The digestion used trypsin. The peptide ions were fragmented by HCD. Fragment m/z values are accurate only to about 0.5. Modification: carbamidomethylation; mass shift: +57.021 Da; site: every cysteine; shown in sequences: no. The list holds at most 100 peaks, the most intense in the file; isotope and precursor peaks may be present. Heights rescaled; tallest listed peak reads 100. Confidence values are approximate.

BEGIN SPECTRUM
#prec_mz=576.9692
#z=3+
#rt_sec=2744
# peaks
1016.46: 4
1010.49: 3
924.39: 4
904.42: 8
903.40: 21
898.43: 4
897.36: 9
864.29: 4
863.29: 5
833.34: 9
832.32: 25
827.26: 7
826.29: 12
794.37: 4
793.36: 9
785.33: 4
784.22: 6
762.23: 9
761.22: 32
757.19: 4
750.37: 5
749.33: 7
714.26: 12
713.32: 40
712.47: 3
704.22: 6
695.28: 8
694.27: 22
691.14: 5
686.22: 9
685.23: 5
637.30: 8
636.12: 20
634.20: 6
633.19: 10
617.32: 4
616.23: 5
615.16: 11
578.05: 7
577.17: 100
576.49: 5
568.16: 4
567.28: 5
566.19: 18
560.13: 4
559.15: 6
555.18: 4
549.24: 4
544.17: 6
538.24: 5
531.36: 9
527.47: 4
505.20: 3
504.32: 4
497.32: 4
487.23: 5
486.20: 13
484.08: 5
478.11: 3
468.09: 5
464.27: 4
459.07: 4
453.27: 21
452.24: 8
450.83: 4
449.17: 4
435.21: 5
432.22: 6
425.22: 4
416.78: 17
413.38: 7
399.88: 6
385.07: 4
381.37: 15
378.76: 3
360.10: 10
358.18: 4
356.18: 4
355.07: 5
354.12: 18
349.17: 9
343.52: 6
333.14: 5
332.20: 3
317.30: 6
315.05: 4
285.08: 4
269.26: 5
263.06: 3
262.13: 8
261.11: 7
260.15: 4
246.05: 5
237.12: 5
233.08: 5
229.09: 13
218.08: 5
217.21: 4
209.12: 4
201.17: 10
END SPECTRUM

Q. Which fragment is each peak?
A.
mz,ion
218.08,y2+
349.17,y3+
354.12,b3+
355.07,b3+ M+1
381.37,y7++
416.78,y8++
449.17,b8++
452.24,y9++
453.27,b4+
486.20,y4+
487.23,y4+ M+1
566.19,b5+
567.28,b5+ M+1
633.19,y5+
704.22,y6+
713.32,b6+
714.26,b6+ M+1
761.22,y7+
762.23,y7+ M+1
826.29,b7+
827.26,b7+ M+1
832.32,y8+
833.34,y8+ M+1
897.36,b8+
898.43,b8+ M+1
903.40,y9+
904.42,y9+ M+1
1016.46,y10+

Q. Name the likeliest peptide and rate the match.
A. TDHVLFIAAGAFHMAK 99%

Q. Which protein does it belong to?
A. ATP-dependent protease ATPase subunit ClpY (clpY, P39778), residues 323 to 338.

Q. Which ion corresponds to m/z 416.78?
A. m/z: 416.78 | Ion: y8++ | Description: the last 8 residues (AGAFHMAK), charge 2+